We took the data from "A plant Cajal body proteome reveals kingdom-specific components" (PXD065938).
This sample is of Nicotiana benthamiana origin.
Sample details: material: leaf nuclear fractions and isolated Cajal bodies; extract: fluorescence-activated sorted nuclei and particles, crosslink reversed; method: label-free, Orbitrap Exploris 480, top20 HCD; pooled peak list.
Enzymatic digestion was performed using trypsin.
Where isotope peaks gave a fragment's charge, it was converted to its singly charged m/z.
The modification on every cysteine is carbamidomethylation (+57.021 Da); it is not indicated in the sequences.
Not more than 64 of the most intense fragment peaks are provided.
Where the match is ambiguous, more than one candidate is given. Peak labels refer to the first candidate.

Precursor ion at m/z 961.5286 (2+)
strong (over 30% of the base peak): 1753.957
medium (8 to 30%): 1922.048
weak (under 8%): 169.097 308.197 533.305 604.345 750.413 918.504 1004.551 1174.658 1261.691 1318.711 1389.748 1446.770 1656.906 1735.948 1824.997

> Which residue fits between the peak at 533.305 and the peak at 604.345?
Gap: 71.040 | Match: alanine (A) | Residue mass: 71.037

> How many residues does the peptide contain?
21 residues in total.

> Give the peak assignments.
ion	m/z
y10	1004.551
y12	1174.658
y13	1261.691
y14	1318.711
y16	1446.770
y18	1656.906
y19	1753.957
y20	1824.997
b2	169.097
b6	533.305
b7	604.345
b11	918.504
b16	1389.748
y19-H2O	1735.948
precursor	1922.048
int(PPL)	308.197

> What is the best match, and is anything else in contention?
PAPPLGAGSGLPFGAVSLASR
Probability: 0.99

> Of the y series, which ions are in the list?
y10, y12, y13, y14, y16, y18, y19 and y20.

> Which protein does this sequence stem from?
Nuclear pore complex protein Nup155 (LOC104249584, A0A1U7Z059, Nicotiana sylvestris), residues 384 to 404 (shared; other genes: 5).

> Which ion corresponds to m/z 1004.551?
The signal at m/z 1004.551 is annotated y10: the last 10 residues (PFGAVSLASR), charge 1+.

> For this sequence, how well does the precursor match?
m/z calculated: 961.5283. Resulting error: +0.3 ppm.